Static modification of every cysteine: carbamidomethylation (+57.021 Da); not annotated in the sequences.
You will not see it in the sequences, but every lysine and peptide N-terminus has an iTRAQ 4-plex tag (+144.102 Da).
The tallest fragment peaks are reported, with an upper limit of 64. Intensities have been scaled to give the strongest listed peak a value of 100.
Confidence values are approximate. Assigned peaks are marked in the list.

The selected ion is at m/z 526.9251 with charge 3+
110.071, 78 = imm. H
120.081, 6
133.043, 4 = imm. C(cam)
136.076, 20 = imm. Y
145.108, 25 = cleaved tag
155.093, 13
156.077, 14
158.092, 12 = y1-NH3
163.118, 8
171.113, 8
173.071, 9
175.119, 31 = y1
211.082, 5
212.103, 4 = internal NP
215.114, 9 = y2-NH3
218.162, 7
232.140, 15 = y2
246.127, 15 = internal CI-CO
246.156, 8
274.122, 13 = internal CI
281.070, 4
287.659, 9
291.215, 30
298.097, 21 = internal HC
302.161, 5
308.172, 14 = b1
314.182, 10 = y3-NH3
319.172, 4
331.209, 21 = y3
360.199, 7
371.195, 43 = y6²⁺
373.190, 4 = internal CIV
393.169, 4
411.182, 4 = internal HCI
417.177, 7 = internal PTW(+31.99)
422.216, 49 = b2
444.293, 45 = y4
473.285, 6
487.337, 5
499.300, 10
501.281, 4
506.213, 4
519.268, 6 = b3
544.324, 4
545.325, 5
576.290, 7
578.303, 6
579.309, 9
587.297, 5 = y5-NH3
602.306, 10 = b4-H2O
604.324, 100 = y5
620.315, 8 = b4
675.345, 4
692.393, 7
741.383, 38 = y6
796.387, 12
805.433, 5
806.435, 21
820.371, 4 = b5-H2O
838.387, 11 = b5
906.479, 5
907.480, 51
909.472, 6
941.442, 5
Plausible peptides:
1) YNPTW(+31.99)HCIVGR - 90%
Matched intensity: 66%
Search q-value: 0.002
Order not shown by the fragments: none

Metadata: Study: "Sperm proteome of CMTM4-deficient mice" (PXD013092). The analysed material came from Mus musculus. Experimental condition: material: sperm; itraq mix: Cmtm4 knockout and wild type. Cleaved with trypsin. Note that the instrument was Q Exactive.